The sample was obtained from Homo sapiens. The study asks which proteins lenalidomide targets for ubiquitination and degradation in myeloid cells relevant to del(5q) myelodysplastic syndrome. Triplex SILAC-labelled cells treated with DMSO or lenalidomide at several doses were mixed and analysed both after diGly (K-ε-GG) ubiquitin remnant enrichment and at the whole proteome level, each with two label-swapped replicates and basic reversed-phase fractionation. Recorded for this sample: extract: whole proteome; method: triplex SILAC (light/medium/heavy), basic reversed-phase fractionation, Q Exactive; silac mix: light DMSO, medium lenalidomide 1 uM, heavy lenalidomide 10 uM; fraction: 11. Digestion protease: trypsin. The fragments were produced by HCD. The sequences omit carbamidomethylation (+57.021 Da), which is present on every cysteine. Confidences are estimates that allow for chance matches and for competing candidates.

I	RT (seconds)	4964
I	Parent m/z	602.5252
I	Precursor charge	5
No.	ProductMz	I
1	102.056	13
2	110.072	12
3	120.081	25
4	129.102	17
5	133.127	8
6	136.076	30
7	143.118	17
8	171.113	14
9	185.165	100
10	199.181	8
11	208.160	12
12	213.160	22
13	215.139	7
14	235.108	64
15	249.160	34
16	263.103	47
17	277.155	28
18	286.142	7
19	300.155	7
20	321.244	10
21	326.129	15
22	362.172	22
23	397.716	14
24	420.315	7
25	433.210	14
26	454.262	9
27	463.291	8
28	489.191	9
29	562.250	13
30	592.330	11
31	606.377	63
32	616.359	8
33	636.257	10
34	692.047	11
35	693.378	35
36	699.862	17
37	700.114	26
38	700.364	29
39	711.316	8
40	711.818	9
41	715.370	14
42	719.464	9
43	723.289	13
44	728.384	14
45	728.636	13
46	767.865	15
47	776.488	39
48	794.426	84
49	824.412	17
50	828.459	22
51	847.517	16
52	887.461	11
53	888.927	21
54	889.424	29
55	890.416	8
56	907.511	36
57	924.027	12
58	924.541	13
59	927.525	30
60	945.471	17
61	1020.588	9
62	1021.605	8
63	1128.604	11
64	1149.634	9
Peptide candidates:
1) VIGMHYFSPVDKMQLLEIITTEKTSK (confidence 0.90)
Modifications: none | Chemical formula: C136H222N32O40S2 | Matched intensity: 36% | Bonds covered: 9 of 25 | Source protein: Trifunctional enzyme subunit alpha, mitochondrial (HADHA, P40939) | Position in protein: 494-519 | Species: Homo sapiens | Residues whose order the peaks leave open: V1-I2, G3-S8, P9-L16, K23-K26
Ion assignments:
* 185.165 = a2
* 794.426 = y7
* 907.511 = y8
* 693.378 = y6
* 136.076 = immonium Y
* 120.081 = immonium F
* 213.160 = b2
* 129.102 = y1-H2O
* 326.129 = GMH internal
* 397.716 = y7++
* 102.056 = immonium E
* 110.072 = immonium H
* 692.047 = y18+++
* 592.330 = y5
* 1149.634 = y10
* 454.262 = y8++
* 489.191 = GMHY internal
* 1020.588 = y9
* 463.291 = y4